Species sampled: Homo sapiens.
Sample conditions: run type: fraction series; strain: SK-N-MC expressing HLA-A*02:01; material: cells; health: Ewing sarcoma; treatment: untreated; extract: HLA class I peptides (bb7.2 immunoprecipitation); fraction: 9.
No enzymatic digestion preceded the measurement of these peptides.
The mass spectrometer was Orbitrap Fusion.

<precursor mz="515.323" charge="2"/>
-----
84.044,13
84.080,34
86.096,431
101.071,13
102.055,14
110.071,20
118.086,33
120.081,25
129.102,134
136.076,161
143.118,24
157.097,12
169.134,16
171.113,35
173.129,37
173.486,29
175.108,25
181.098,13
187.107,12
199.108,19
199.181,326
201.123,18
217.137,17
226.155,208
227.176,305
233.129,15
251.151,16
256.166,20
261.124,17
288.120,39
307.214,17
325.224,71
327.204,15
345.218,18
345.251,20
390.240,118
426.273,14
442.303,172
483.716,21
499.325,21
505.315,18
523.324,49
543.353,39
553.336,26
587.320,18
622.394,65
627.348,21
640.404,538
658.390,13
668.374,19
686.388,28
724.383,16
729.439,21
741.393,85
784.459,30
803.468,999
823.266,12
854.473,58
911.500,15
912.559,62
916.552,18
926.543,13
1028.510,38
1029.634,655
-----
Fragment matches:
118.086 y1 +V
345.251 y3 +KV
442.303 y4 +P
543.353 y5 +T
640.404 y6 +P
803.468 y7 +Y
916.552 y8 +I
227.176 b2 +II
390.240 b3 +Y
912.559 b8
622.394 y6-H2O
199.181 a2
1029.634 prec
171.113 internal PT-CO
181.098 internal PT-H2O
199.108 internal PT
226.155 internal PK
233.129 internal YP-CO
261.124 internal YP
325.224 internal PKV
327.204 internal TPK
426.273 internal TPKV
523.324 internal PTPKV
84.080 Imm-K-NH3
86.096 Imm-L/I
136.076 Imm-Y
Best candidate: IIYPTPKVV (confidence 99%)
Modifications: none; Explained intensity: 82%; Backbone bonds with an ion: 7 of 8; From protein: Neutral amino acid uniporter 4 (SLC36A4, Q6YBV0); Position in protein: 475-483; Organism: Homo sapiens; Neutral mass: 1028.631 Da